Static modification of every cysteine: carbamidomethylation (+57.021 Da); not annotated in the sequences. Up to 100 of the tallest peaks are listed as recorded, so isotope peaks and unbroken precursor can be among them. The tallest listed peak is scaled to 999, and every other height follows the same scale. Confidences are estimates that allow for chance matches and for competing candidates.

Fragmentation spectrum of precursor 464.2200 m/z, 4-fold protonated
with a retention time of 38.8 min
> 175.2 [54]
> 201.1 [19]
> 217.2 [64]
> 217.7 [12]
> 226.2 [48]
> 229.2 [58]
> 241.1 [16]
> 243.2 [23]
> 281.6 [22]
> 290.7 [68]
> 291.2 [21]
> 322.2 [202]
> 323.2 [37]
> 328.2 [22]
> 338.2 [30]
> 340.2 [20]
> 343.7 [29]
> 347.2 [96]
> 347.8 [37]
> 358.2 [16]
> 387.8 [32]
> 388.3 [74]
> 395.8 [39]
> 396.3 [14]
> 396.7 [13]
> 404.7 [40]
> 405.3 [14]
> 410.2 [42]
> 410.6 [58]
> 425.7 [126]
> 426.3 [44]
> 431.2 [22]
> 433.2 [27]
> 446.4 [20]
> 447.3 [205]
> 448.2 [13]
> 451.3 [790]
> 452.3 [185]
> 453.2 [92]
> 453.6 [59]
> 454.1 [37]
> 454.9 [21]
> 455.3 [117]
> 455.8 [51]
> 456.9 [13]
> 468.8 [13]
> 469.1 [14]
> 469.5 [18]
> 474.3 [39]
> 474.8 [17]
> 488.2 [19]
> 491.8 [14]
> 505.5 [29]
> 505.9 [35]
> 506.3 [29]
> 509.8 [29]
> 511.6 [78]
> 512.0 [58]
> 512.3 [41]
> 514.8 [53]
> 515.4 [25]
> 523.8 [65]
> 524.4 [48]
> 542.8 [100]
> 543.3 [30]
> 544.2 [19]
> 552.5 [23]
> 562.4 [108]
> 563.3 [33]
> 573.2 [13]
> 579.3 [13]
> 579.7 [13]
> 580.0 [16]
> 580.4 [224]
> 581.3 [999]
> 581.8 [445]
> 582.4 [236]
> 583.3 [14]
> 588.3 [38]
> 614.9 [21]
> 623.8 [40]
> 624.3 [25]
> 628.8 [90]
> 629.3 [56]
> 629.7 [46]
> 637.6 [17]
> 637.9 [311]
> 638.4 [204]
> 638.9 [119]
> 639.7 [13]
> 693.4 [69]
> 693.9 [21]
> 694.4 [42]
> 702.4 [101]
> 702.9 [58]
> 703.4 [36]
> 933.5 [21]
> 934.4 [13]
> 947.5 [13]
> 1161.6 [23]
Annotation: [(175.2, "y1"), (229.2, "b2"), (322.2, "y2"), (328.2, "b3"), (347.2, "y5²⁺"), (433.2, "y3-H2O"), (451.3, "y3"), (452.3, "y3+i"), (474.3, "b8²⁺"), (523.8, "b9²⁺"), (542.8, "y13³⁺"), (562.4, "y9²⁺ or y4-H2O"), (580.4, "y4"), (581.3, "b10²⁺"), (628.8, "b11-H2O²⁺"), (637.9, "b11²⁺"), (702.4, "b12²⁺"), (1161.6, "b10")]
Best hit: VEVCKDESVDLEEFR 0.99
Modified residues: only the fixed ones
Theoretical neutral mass: 1852.8513 Da
Precursor error: -0.2 ppm
Share of listed intensity explained: 48%
Precursor neutral mass: 1852.851 Da
Stretches of unproven order: V1-E2, C4-S8

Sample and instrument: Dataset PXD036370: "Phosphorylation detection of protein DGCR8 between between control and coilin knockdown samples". The sample comes from Homo sapiens. Sample conditions: material: DGCR8 protein gel band; genotype: control; extract: in-gel tryptic digest. The digestion used trypsin. How were the spectra acquired? On Orbitrap Fusion, using CID. Fragment masses are of low resolution, good to about 0.5 m/z.